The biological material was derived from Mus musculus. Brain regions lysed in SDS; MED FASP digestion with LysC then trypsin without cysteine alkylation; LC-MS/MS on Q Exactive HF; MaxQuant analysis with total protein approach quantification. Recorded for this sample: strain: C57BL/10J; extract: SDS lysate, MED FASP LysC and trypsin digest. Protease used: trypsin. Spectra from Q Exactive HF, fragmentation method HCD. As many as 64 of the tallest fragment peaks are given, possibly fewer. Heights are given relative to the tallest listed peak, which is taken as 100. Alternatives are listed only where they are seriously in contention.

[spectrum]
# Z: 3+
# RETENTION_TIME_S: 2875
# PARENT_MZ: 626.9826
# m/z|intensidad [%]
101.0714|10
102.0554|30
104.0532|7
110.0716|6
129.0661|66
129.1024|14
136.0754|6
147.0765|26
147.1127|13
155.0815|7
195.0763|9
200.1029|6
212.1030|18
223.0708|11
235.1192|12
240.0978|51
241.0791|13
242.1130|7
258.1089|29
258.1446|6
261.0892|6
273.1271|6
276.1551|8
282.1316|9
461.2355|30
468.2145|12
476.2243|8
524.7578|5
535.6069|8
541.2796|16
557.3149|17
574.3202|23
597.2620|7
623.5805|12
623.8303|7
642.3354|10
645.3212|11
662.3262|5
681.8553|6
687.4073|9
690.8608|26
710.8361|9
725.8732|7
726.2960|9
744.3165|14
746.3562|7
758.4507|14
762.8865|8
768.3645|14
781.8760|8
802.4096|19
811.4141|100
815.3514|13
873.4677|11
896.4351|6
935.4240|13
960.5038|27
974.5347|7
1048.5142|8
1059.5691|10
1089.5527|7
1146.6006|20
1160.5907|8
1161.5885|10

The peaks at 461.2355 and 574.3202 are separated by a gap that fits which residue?
The observed gap, 113.0847, agrees with the residue mass of leucine or isoleucine (L/I), 113.0841.

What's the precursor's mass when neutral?
M = (m/z − 1.00728) × 3 = 1877.926 Da.

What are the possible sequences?
EQPGSPHSVSGEILGQEK
Reliability: 99%

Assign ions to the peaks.
147.1127 [y1], 276.1551 [y2], 461.2355 [y4], 574.3202 [y5], 687.4073 [y6], 873.4677 [y8], 960.5038 [y9], 1059.5691 [y10], 1146.6006 [y11], 642.3354 [y12^2+], 690.8608 [y13^2+], 762.8865 [y15^2+], 811.4141 [y16^2+], 541.2796 [y16^3+], 258.1089 [b2], 129.1024 [y1-H2O], 258.1446 [y2-H2O], 681.8553 [y13-H2O^2+], 802.4096 [y16-H2O^2+], 240.0978 [b2-H2O], 241.0791 [b2-NH3], 102.0554 [a1], 155.0815 [int(PG)], 235.1192 [int(PH)], 242.1130 [int(PGS)], 476.2243 [int(PGSPH)], 101.0714 [imm. Q], 110.0716 [imm. H]